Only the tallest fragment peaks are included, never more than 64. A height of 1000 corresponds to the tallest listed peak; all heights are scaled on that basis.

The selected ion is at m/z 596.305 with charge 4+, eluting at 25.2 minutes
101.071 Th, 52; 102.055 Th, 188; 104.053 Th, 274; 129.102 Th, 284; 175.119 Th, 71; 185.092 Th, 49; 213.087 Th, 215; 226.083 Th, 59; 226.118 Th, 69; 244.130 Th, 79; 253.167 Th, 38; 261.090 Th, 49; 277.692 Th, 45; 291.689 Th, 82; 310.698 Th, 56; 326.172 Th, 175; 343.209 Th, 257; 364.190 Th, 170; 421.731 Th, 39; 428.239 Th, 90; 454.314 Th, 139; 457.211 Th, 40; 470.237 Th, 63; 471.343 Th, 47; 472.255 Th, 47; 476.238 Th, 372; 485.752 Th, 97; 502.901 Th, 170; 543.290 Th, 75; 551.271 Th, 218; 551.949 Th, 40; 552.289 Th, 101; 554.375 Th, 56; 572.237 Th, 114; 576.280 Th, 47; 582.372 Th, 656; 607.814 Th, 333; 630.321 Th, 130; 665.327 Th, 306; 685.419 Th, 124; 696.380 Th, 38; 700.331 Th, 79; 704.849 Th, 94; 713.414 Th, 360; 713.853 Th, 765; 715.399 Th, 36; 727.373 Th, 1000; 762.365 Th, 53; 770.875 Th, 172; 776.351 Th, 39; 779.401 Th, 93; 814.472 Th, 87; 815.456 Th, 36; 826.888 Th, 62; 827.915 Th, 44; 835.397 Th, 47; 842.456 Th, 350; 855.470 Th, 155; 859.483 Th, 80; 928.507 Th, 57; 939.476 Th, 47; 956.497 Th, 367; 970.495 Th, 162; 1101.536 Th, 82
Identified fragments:
- Q immonium, 101.071
- E immonium, 102.055
- M immonium, 104.053
- y1+, 175.119
- int PS, 185.092
- int PD, 213.087
- int DK, 244.130
- b2-NH3+, 253.167
- int ME, 261.090
- b5++, 291.689
- int PDL, 326.172
- y3+, 343.209
- y7++, 364.190
- b7++, 421.731
- y8++, 428.239
- b4+, 454.314
- int PDLM, 457.211
- b8-NH3++, 470.237
- y4+, 472.255
- y13+++, 476.238
- y9++, 485.752
- y5+, 543.290
- y10++, 551.271
- a5+, 554.375
- int PDLMD, 572.237
- b10-NH3++, 576.280
- b5+, 582.372
- y11++, 607.814
- y6+, 630.321
- y12++, 665.327
- a6+, 685.419
- b6-NH3+, 696.380
- int PDLMDK, 700.331
- y13-H2O++, 704.849
- b6+, 713.414
- y13++, 713.853
- y7+, 727.373
- y14-NH3++, 762.365
- y14++, 770.875
- y15-NH3++, 826.888
- y15++, 835.397
- b7+, 842.456
- y8+, 855.470
- a8+, 928.507
- b8-NH3+, 939.476
- b8+, 956.497
- y9+, 970.495
- y10+, 1101.536
Sequences that fit:
1. LRLAQMENPDLMDKPSAEPAR, probability 99%
Modified residues: none
Chemical formula: C100H168N30O33S2
Monoisotopic mass: 2381.1831 Da
Share of listed intensity explained: 87%
Bond coverage: 16 of 20
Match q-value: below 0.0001
Protein match: Sel1 domain protein repeat-containing protein (Amuc_2163, B2UPU2)
Position in protein: 441-461
Observed mass: 2381.191 Da

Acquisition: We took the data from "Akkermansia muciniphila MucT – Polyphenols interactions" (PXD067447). Sample: Akkermansia muciniphila ATCC BAA-835. Cell pellets lysed by sonication in Tris buffer, proteins reduced, alkylated and trypsin digested; peptides analysed by nanoLC-MS/MS on an nLC1000 with an Orbitrap Exploris 480. Sample conditions: strain: MucT (ATCC BAA-835); material: cells; medium: basal medium; treatment: vehicle control; time: 21 h. Proteins were subjected to digestion with trypsin. Instrument and fragmentation method: Orbitrap Exploris 480, HCD.